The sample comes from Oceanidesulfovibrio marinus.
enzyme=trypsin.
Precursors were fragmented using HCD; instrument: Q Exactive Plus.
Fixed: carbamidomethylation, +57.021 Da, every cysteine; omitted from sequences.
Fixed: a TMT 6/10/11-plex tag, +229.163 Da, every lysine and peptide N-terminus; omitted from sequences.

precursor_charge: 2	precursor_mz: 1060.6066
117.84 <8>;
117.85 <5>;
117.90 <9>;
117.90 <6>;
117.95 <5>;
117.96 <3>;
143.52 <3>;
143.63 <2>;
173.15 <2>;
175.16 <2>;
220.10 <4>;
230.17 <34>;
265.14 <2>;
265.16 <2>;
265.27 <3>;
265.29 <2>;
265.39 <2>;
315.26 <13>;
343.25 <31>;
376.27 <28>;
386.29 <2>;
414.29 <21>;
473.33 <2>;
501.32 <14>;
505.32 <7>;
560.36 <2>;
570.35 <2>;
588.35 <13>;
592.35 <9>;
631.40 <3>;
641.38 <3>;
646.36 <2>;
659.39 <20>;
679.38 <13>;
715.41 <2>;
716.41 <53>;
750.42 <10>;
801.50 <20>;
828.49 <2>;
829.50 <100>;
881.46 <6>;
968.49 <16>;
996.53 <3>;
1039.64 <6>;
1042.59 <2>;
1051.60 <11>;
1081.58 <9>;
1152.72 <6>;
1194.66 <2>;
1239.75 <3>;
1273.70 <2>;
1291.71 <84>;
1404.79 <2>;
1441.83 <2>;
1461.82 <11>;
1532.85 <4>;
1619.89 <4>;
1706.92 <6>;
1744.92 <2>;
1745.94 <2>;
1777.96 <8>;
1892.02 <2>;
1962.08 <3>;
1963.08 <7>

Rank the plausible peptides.
IASSAGIPLLSMASSEK (prob. 0.99)

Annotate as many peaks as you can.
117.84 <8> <?>;
117.85 <5> <?>;
117.90 <9> <?>;
117.90 <6> <?>;
117.95 <5> <?>;
117.96 <3> <?>;
143.52 <3> <?>;
143.63 <2> <?>;
173.15 <2> <?>;
175.16 <2> <?>;
220.10 <4> <?>;
230.17 <34> <whole tag>;
265.14 <2> <?>;
265.16 <2> <?>;
265.27 <3> <?>;
265.29 <2> <?>;
265.39 <2> <?>;
315.26 <13> <a1>;
343.25 <31> <b1>;
376.27 <28> <y1>;
386.29 <2> <a2>;
414.29 <21> <b2>;
473.33 <2> <a3>;
501.32 <14> <b3>;
505.32 <7> <y2>;
560.36 <2> <a4>;
570.35 <2> <b4-H2O>;
588.35 <13> <b4>;
592.35 <9> <y3>;
631.40 <3> <a5>;
641.38 <3> <b5-H2O>;
646.36 <2> <y10^2>;
659.39 <20> <b5>;
679.38 <13> <y4>;
715.41 <2> <?>;
716.41 <53> <b6>;
750.42 <10> <y5>;
801.50 <20> <a7>;
828.49 <2> <?>;
829.50 <100> <b7>;
881.46 <6> <y6>;
968.49 <16> <y7>;
996.53 <3> <?>;
1039.64 <6> <b9>;
1042.59 <2> <?>;
1051.60 <11> <prec-H2O^2>;
1081.58 <9> <y8>;
1152.72 <6> <b10>;
1194.66 <2> <y9>;
1239.75 <3> <b11>;
1273.70 <2> <y10-H2O>;
1291.71 <84> <y10>;
1404.79 <2> <y11>;
1441.83 <2> <b13>;
1461.82 <11> <y12>;
1532.85 <4> <y13>;
1619.89 <4> <y14>;
1706.92 <6> <y15>;
1744.92 <2> <b16>;
1745.94 <2> <b16 iso1>;
1777.96 <8> <y16>;
1892.02 <2> <?>;
1962.08 <3> <?>;
1963.08 <7> <?>

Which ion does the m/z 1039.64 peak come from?
The signal at m/z 1039.64 corresponds to b9, namely the first 9 residues (IASSAGIPL), charge 1+.

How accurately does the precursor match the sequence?
The expected m/z is 1060.6055, making the error +1.0 ppm.

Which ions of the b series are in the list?
b1, b2, b3, b4, b5, b6, b7, b9, b10, b11, b13 and b16.

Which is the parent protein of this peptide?
ABC transporter substrate-binding protein (E8L03_09810, A0ABX6NF42), residues 117 to 133 (shared; other genes: 1).